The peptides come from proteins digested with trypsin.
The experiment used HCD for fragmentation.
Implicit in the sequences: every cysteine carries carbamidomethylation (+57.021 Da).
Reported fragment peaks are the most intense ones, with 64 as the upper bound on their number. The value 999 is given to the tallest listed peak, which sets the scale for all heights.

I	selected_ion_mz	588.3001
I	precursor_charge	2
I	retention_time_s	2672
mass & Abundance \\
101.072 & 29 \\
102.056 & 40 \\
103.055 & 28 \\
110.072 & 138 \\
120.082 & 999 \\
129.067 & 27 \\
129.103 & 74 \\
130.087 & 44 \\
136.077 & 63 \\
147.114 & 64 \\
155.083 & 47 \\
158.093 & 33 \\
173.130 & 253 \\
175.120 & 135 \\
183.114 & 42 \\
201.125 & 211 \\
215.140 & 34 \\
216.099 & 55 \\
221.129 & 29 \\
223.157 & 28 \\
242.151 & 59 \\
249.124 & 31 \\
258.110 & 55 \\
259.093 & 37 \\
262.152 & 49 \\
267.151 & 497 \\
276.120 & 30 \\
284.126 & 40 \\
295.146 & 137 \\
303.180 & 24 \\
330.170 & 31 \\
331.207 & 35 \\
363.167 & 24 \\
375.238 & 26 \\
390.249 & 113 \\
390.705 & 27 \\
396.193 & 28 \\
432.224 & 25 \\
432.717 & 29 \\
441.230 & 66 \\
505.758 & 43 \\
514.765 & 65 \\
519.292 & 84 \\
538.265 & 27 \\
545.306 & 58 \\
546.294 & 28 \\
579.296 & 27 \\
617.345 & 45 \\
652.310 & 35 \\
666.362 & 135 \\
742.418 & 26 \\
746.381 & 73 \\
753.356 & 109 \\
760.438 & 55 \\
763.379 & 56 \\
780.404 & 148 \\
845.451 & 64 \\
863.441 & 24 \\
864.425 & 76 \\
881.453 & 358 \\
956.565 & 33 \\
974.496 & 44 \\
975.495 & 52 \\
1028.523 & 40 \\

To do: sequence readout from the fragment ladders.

The neutral mass calculated from the precursor m/z 588.3001 and charge 2+ is 1174.586 Da.

y series read C-terminus first; origin at water plus a proton (19.018):
y1 147.114: +128.096 = K
y3 390.249: +243.135 = possibly D + K, or R + S
y4 519.292: +129.043 = E
y5 666.362: +147.070 = F
y6 780.404: +114.042 = N
y7 881.453: +101.049 = T
y8 1028.523: +147.070 = F
From the final y ion to the whole peptide (MH+): 147.07 = F

b ladder, read from the N-terminal end, beginning with a proton (1.007):
b2 295.146: +294.139 = a mass that would fit F + F
b3 396.193: +101.047 = T

These singly charged ions give only part of the sequence: FFTNFE[243.135 Da]K.

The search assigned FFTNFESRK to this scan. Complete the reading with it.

SR accounts for the 243.135 gap (calc. 243.133).
Whole peptide: calculated 1174.577 Da, measured 1174.586.

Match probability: 99%
Identified fragments:
- imm(F), 120.082
- a2, 267.151
- y7, 881.453
- y6, 780.404
- b2, 295.146
- y5, 666.362
- y3, 390.249
- y4, 519.292
- y7-17, 864.425
- y1-18, 129.103
- y7^2, 441.230
- y8^2, 514.765
- y1, 147.114
- y6-17, 763.379
- internal-TN, 216.099
- y1-17, 130.087
- y8-18^2, 505.758
- imm(E), 102.056
- y8, 1028.523
- internal-FT, 249.124
- y7-17^2, 432.717
- internal-FT-28, 221.129
- b3, 396.193
- y6^2, 390.705
- precursor-18^2, 579.296
- y7-18^2, 432.224
- internal-FTN, 363.167
- y7-18, 863.441